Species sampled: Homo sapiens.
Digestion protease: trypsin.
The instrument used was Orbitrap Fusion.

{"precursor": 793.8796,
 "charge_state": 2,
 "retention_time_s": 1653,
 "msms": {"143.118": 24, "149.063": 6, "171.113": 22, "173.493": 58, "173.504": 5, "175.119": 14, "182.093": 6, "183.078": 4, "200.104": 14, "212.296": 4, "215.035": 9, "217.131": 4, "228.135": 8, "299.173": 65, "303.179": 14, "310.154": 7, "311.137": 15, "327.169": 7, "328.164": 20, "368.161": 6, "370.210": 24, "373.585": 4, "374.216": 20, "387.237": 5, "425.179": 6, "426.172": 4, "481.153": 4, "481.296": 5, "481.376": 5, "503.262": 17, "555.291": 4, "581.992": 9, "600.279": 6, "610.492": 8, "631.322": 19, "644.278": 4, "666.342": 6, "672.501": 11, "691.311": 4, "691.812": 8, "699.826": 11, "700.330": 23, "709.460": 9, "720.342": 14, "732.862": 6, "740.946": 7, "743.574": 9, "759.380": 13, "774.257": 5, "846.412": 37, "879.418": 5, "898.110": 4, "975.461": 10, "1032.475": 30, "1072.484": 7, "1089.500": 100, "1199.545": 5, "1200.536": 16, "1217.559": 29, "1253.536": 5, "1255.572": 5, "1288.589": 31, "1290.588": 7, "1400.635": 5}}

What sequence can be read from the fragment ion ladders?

Given a precursor m/z of 793.8796 and a charge of 2+, the neutral mass equals 1585.745 Da.

y ladder as read from the C-terminus, with water plus a proton (19.018) as the base:
y1 175.119: +156.101 = R
y2 303.179: +128.060 = Q
y3 374.216: +71.037 = A
y4 503.262: +129.046 = E
y5 631.322: +128.060 = Q
y6 759.380: +128.058 = Q
y7 846.412: +87.032 = S
y8 975.461: +129.049 = E
y9 1032.475: +57.014 = G
y10 1089.500: +57.025 = G
y11 1217.559: +128.059 = Q
y12 1288.589: +71.030 = A
Remainder from the last y ion to MH+: 298.16 = unidentified residues

From the N-terminus, the b series, with one proton (1.007) as its origin:
b2 171.113: +170.106 = maybe A + V, or G + L/I; order not shown
b3 299.173: +128.060 = Q
b4 370.210: +71.037 = A
b6 555.291: +185.081 = maybe A + N, or G + Q; order not shown

Result: {170.106}QAQGGESQQEAQR, incomplete where a mass is shown.

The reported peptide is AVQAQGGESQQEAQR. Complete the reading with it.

- AV: calculated 170.106, observed 170.106
Peptide mass: 1585.744 Da (calculated).

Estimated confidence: confident
Ions assigned:
* 175.119 = y1
* 303.179 = y2
* 374.216 = y3
* 503.262 = y4
* 631.322 = y5
* 759.380 = y6
* 846.412 = y7
* 975.461 = y8
* 1032.475 = y9
* 1089.500 = y10
* 1217.559 = y11
* 1288.589 = y12
* 171.113 = b2
* 299.173 = b3
* 370.210 = b4
* 555.291 = b6
* 1199.545 = y11-H2O
* 1200.536 = y11-NH3
* 600.279 = y11-H2O++
* 699.826 = y13-H2O++
* 143.118 = a2
* 200.104 = int. QA
* 228.135 = int. VQ
* 328.164 = int. QAQ